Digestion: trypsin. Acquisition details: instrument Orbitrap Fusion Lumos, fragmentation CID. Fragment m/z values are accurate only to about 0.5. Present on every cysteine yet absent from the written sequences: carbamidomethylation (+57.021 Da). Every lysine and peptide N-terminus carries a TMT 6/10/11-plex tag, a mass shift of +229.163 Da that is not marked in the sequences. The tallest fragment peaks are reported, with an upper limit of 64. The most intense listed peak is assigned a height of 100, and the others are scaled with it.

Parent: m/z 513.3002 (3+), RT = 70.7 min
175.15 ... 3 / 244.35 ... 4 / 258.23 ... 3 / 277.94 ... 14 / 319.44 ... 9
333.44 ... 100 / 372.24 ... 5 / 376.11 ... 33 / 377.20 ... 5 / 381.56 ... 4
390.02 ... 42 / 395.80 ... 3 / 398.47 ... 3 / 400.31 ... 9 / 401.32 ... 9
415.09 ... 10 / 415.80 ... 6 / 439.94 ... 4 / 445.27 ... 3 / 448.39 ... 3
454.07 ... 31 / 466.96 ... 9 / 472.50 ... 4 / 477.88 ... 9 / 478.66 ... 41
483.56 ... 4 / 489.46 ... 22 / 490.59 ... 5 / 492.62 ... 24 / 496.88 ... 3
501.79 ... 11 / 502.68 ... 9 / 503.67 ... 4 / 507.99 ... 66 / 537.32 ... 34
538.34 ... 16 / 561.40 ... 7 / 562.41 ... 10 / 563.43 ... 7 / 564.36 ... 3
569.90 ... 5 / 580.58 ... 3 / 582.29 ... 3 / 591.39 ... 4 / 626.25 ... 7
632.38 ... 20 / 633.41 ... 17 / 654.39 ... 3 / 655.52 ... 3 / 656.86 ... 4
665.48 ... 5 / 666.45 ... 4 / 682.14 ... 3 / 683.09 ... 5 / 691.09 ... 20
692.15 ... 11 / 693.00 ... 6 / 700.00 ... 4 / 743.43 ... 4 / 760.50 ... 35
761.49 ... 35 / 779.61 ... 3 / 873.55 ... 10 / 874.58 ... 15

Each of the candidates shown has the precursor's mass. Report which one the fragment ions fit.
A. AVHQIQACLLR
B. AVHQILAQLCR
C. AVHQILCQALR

The peptide is AVHQIQACLLR (A).

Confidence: secure
Matched peaks:
175.15: y1
401.32: y3
632.38: y5
760.50: y6
873.55: y7
400.31: b2
537.32: b3
665.48: b4
333.44: b4++
390.02: b5++
454.07: b6++
489.46: b7++
743.43: y6-NH3
538.34: b3 iso1